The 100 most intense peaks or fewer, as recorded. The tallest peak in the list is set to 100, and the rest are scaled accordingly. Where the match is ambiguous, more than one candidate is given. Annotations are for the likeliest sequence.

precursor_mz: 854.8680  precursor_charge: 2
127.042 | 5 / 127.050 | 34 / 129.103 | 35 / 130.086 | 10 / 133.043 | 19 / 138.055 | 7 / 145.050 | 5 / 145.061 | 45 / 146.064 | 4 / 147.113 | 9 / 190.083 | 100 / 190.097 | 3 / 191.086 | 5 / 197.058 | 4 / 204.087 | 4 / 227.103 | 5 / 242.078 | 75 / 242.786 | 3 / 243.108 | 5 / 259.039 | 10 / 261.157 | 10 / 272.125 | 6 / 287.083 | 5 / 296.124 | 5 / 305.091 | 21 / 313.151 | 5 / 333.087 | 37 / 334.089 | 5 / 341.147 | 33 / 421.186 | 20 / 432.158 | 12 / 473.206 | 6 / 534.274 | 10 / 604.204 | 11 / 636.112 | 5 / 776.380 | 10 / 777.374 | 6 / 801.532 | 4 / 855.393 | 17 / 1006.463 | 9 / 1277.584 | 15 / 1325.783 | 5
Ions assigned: 145.061 [a1] | 333.087 [b2] | 129.103 [y1-H2O] | 305.091 [a2] | 421.186 [y3] | 133.043 [Imm-C(cam)] | 1277.584 [y11] | 432.158 [b3] | 604.204 [b5] | 534.274 [y4] | 261.157 [y2] | 130.086 [y1-NH3] | 776.380 [y6] | 1006.463 [y8] | 147.113 [y1] | 272.125 [int(VGD)] | 334.089 [b2 isotope] | 146.064 [a1 isotope]
Leading candidate: (+57.02)-DC(+57.02)VGDVTENQIC(+57.02)NK [0.85] / D(+57.02)C(+57.02)VGDVTENQIC(+57.02)NK [0.05]
Explained intensity: 45% | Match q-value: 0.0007 | From protein: Thrombospondin-1 (THBS1, P07996) | Location: 530-543 | Order not fixed by the main ion series: D1-C2, G4-D5, T7-E8, N9-Q10

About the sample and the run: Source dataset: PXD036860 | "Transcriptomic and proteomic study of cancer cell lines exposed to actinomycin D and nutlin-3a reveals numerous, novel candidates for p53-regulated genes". The analysed material came from Homo sapiens. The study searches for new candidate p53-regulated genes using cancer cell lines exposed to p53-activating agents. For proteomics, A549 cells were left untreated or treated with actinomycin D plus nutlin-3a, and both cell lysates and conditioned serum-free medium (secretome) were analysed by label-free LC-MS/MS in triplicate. Conditions of this sample: strain: A549; time: 48 h; medium: DMEM + 10% FBS 24 h, then serum-free DMEM 24 h. Peptides were produced with trypsin as the protease. Precursors were fragmented using HCD; instrument: Q Exactive.